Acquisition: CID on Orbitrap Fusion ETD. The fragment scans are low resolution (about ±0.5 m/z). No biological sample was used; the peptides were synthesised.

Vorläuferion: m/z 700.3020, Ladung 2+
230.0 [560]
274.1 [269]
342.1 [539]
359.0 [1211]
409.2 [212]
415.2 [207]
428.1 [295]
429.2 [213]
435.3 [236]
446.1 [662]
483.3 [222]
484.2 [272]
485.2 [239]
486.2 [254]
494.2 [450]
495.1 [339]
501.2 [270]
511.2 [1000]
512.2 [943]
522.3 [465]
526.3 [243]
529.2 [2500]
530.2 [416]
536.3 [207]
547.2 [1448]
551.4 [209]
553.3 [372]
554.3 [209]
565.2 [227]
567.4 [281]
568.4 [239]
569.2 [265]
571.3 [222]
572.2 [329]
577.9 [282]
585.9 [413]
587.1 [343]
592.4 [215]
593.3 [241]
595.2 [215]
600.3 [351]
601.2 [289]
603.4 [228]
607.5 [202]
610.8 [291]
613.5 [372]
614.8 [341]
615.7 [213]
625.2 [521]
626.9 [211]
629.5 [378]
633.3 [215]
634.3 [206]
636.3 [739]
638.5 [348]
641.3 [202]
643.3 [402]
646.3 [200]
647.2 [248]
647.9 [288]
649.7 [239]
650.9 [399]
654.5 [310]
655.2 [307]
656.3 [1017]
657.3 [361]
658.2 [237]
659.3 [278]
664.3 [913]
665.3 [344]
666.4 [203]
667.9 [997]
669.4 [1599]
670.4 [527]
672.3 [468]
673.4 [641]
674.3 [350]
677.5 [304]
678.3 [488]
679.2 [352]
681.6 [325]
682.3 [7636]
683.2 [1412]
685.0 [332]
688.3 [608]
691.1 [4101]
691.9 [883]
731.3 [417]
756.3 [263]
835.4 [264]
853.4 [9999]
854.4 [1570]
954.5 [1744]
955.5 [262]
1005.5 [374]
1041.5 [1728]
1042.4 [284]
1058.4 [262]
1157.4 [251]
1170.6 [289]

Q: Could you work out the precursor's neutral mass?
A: Applying (m/z − 1.00728) × 2 yields 1398.589 Da.

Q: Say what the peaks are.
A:
572.2 → y5
669.4 → y6
756.3 → y7
853.4 → y8
954.5 → y9
1041.5 → y10
1170.6 → y11
230.0 → b2
359.0 → b3
446.1 → b4
547.2 → b5
731.3 → b7
1058.4 → b10
1157.4 → b11
835.4 → y8-H2O
428.1 → b4-H2O
529.2 → b5-H2O
691.1 → prec-H2O++
670.4 → y6 isotope
854.4 → y8 isotope
955.5 → y9 isotope
1042.4 → y10 isotope

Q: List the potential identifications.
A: NDESTPSPTEVHS
Confidence in the match: 99%

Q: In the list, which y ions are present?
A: y5, y6, y7, y8, y9, y10 and y11.